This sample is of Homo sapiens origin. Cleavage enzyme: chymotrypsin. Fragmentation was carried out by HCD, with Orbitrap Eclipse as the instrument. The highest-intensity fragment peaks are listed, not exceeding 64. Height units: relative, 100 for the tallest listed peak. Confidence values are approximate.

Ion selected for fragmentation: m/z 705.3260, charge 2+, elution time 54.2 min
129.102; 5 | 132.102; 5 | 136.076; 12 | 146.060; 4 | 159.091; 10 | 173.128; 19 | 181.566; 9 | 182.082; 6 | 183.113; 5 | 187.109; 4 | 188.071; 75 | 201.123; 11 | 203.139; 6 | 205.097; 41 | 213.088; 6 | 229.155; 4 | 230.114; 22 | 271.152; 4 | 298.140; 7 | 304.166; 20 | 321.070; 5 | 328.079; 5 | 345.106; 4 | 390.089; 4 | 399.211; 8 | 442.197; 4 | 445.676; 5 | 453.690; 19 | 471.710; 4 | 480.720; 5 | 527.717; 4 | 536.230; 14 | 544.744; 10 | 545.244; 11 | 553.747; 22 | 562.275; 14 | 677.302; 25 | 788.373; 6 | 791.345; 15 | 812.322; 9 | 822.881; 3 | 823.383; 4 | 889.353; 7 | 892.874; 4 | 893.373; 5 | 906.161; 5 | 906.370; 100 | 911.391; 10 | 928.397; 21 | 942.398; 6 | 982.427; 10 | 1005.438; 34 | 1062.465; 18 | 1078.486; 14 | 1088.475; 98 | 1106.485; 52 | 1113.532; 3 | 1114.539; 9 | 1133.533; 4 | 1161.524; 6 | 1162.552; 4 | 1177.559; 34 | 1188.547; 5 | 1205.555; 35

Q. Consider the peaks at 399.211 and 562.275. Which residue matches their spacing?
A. They sit 163.064 apart, and that matches tyrosine (Y) (residue mass 163.063).

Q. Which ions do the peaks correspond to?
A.
906.370	b7
1088.475	b9-H2O
1106.485	b9
205.097	y1
1205.555	b10
1005.438	b8
1177.559	a10
677.302	b5
553.747	b9^2+
304.166	y2
453.690	b7^2+
173.128	int. VT-CO
791.345	b6
1078.486	a9
562.275	b4
136.076	immonium Y
201.123	int. VT
545.244	b4-NH3
544.744	b9-H2O^2+
159.091	immonium W
399.211	b3
889.353	b7-NH3
183.113	int. VT-H2O
271.152	b2
345.106	int. DND

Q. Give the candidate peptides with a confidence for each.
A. RNQYDNDVTVW, 99%

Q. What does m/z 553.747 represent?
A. The annotation at m/z 553.747 is b9^2+, which stands for the first 9 residues (RNQYDNDVT), charge 2+.

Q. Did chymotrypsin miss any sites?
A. The enzyme failed to cut after Y4, giving a count of 1.